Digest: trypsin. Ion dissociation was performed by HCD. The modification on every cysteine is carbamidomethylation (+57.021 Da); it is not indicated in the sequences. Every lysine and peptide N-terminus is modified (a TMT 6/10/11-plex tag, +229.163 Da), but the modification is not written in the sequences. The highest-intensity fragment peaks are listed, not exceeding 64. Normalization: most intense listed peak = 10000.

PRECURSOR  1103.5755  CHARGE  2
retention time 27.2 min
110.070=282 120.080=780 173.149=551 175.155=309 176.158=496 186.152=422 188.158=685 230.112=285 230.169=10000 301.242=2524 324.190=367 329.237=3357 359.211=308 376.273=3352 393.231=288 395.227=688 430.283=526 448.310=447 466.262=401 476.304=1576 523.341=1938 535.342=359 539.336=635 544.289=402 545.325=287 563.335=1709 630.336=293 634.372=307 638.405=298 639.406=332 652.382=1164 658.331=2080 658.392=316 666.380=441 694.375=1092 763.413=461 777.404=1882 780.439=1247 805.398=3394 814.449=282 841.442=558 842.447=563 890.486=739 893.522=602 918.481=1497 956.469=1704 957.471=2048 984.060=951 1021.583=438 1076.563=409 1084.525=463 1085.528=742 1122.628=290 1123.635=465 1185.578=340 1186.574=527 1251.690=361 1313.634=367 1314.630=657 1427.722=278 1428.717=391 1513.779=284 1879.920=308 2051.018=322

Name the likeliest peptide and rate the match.
VFSMFDQTQIQEFK, almost certain

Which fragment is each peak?
376.27  y(1) +K
523.34  y(2) +F
652.38  y(3) +E
780.44  y(4) +Q
893.52  y(5) +I
1021.58  y(6) +Q
1122.63  y(7) +T
329.24  b(1) +V
476.30  b(2) +F
563.34  b(3) +S
694.38  b(4) +M
841.44  b(5) +F
956.47  b(6) +D
1084.53  b(7) +Q
1185.58  b(8) +T
1313.63  b(9) +Q
634.37  y(3)-18
763.41  y(4)-17
545.33  b(3)-18
301.24  a(1)
448.31  a(2)
535.34  a(3)
666.38  a(4)
230.11  QT internal
120.08  immonium F
230.17  intact tag
842.45  b(5) 13C
957.47  b(6) 13C

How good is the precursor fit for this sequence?
Using the theoretical m/z of 1103.5846, one obtains an error of -8.2 ppm.